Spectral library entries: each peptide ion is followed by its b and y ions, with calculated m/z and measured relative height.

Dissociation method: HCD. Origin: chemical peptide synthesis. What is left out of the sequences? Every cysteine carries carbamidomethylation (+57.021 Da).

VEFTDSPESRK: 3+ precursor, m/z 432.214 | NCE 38
147.113:6% = y1
229.118:39% = b2
303.214:4% = y2
308.674:43% = y5++
352.190:23% = y6++
390.246:55% = y3
409.704:3% = y7++
460.228:7% = y8++
519.289:33% = y4
533.762:1% = y9++
616.341:100% = y5
703.373:97% = y6
818.400:57% = y7
919.448:31% = y8

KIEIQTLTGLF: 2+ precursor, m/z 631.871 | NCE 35
166.086:100% = y1
242.186:3% = b2
279.170:19% = y2
306.689:3% = b5++
336.192:4% = y3
357.213:9% = b6++
371.229:7% = b3
413.755:2% = b7++
437.239:5% = y4
464.279:7% = b8++
484.313:10% = b4
492.790:5% = b9++
549.332:2% = b10++
550.324:1% = y5
612.372:11% = b5
651.371:1% = y6
713.419:23% = b6
826.503:12% = b7
927.551:6% = b8
984.572:42% = b9
1097.656:8% = b10

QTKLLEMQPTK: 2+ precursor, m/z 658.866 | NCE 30
147.113:31% = y1
230.114:11% = b2
248.160:12% = y2
345.213:100% = y3
358.208:4% = b3
471.293:10% = b4
473.272:8% = y4
544.313:28% = y9++
584.377:2% = b5
585.813:4% = b10++
594.836:8% = y10++
604.312:28% = y5
733.355:49% = y6
844.460:8% = b7
846.439:78% = y7
959.523:56% = y8
972.518:7% = b8
1087.618:34% = y9
1188.666:3% = y10

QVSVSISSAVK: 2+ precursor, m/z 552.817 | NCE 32
147.113:18% = y1
228.134:20% = b2
246.181:12% = y2
315.166:5% = b3
317.218:7% = y3
395.737:1% = y8++
404.250:11% = y4
491.282:35% = y5
604.366:22% = y6
691.398:100% = y7
790.467:16% = y8
877.499:82% = y9
976.567:5% = y10

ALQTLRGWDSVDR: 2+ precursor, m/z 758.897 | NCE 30
175.119:77% = y1
185.128:6% = b2
290.146:4% = y2
313.187:6% = b3
389.214:3% = y3
414.235:6% = b4
476.246:100% = y4
552.283:2% = y9++
591.273:5% = y5
602.807:3% = y10++
666.836:4% = y11++
683.420:9% = b6
777.353:4% = y6
834.374:23% = y7
926.521:4% = b8
1041.548:84% = b9
1128.580:5% = b10
1227.648:5% = b11
1342.675:40% = b12

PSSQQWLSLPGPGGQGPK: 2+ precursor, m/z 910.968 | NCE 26
301.187:6% = y3
400.183:7% = b4
528.241:11% = b5
640.341:6% = y7
697.363:4% = y8
714.321:11% = b6
794.416:100% = y9
827.405:15% = b7
907.500:15% = y10
914.437:7% = b8
994.532:31% = y11
1027.521:13% = b9
1107.616:15% = y12
1293.695:9% = y13
1421.754:2% = y14

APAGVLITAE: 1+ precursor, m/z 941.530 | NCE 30
148.060:2% = y1
169.097:15% = b2
219.098:5% = y2
240.134:9% = b3
297.156:23% = b4
320.145:10% = y3
396.224:72% = b5
509.308:100% = b6
622.392:36% = b7
723.440:10% = b8
794.477:7% = b9
870.493:5% = y9